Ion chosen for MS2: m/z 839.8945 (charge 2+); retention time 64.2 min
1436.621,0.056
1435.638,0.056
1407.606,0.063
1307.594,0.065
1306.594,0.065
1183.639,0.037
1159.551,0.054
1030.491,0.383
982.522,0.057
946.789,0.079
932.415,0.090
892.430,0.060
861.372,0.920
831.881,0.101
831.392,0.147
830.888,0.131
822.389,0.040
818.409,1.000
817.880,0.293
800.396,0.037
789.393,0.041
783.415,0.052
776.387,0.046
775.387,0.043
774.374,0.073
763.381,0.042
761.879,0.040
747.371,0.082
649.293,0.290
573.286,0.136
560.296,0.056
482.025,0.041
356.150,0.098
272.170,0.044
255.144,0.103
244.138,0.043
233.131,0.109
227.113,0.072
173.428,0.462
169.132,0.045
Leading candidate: SREFEPDAPNYTPR, firm
PTMs: none | Elemental formula: C73H107N21O25 | Monoisotopic mass: 1677.7747 Da | Precursor error: -0.1 ppm | Explained intensity: 66%
Identified fragments: b2-NH3 (227.11), b2 (244.14), y2-NH3 (255.14), y2 (272.17), b3-NH3 (356.15), b5 (649.29), y6 (747.37), y7-H2O (800.40), y7 (818.41), parent-H2O²⁺ (830.89), parent-NH3²⁺ (831.39), b7 (861.37), b8 (932.42), y9 (1030.49), y10 (1159.55), b11 (1306.59), b11 13C (1307.59), b12 (1407.61), y12 (1435.64)

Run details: Sample conditions: material: cell lysate; treatment: vehicle (DMSO); time: 4 h. The digestion used trypsin. What were the spectra measured on? Orbitrap Fusion.